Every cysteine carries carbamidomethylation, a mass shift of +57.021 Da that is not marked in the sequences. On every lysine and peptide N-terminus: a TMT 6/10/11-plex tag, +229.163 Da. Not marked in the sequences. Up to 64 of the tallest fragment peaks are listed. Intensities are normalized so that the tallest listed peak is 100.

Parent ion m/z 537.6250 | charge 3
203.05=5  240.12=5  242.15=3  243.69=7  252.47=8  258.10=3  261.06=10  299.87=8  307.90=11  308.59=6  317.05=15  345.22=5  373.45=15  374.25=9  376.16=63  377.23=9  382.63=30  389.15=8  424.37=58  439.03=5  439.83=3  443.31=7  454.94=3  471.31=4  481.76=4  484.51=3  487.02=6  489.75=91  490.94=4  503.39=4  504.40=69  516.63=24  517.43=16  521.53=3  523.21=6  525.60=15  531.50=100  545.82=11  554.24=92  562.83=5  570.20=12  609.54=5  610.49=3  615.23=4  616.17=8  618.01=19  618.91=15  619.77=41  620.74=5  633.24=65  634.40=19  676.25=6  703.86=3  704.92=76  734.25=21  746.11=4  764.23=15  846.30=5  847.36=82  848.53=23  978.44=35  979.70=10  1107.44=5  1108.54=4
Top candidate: QDFNLMEQK (98%)
Mods: only the fixed ones | Molecular formula: C65[13C]8H117N15[15N]2O21S | Share of listed intensity explained: 66% | Cleavages seen: 6 of 8 | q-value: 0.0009 | Neutral mass: 1609.853 Da | Residues the ladder does not order: Q1-D2, F3-N4
Explained peaks: 317.05 y3(2+), 376.16 y1, 377.23 y1+i, 382.63 y4(2+), 424.37 b5(2+), 489.75 b6(2+), 504.40 y2, 531.50 p-H2O(3+), 554.24 b7(2+), 570.20 y7(2+), 615.23 y3-H2O, 616.17 y3-NH3, 633.24 y3, 634.40 y3+i, 734.25 b4, 764.23 y4, 847.36 b5, 848.53 b5+i, 978.44 b6, 1107.44 b7, 1108.54 b7+i

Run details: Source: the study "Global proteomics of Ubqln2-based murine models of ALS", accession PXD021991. The study's record names Homo sapiens and Mus musculus. Experimental condition: material: hippocampus; tmt channels: Ubqln2 knockout and wild type littermates mixed; method: TMT10-plex SPS-MS3, Orbitrap Fusion; fraction: 6. For digestion, trypsin was used. The data were collected using CID fragmentation. Low-resolution MS/MS; allow 0.5 m/z on fragment masses.